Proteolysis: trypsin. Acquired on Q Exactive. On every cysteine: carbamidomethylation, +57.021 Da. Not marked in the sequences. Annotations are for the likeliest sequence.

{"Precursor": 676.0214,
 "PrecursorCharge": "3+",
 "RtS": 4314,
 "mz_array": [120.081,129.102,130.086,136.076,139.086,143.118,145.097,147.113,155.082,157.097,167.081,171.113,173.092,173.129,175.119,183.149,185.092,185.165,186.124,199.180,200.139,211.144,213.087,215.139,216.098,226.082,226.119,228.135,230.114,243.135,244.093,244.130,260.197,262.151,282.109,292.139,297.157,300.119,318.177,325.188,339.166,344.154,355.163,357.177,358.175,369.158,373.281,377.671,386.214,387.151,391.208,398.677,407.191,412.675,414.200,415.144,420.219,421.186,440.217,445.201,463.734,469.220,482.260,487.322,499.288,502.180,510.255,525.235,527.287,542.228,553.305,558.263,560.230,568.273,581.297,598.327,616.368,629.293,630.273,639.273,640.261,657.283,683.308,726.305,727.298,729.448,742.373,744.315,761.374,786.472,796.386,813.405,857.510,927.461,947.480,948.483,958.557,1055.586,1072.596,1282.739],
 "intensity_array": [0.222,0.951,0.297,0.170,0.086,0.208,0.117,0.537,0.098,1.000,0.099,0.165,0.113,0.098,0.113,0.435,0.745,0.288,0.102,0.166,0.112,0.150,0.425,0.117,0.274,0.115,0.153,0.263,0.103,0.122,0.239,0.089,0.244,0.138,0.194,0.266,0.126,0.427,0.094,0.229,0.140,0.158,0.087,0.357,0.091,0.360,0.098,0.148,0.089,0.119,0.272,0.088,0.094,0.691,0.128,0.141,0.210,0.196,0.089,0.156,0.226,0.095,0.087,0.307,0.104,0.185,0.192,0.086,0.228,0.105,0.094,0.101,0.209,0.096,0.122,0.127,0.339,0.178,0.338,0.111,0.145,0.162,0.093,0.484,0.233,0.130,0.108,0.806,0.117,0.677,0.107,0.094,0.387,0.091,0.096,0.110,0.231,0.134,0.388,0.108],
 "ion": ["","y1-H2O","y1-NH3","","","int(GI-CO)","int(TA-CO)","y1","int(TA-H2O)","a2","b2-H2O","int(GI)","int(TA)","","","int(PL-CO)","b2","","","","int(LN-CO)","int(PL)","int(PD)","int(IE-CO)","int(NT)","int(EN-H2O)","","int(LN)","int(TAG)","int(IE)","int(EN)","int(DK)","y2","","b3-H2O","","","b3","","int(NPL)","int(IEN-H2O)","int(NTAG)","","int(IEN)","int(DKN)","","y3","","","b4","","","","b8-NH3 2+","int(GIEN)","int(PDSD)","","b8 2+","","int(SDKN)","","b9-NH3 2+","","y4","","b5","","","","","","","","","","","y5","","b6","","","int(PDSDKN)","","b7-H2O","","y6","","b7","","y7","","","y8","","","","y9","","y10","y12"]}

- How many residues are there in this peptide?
  A total of 19 residues.

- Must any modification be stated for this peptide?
  No, there is none to report.

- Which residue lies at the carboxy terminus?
  Lysine, K.

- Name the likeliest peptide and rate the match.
  SPDSDKNPLNTAGIENLIK (prob. 0.99)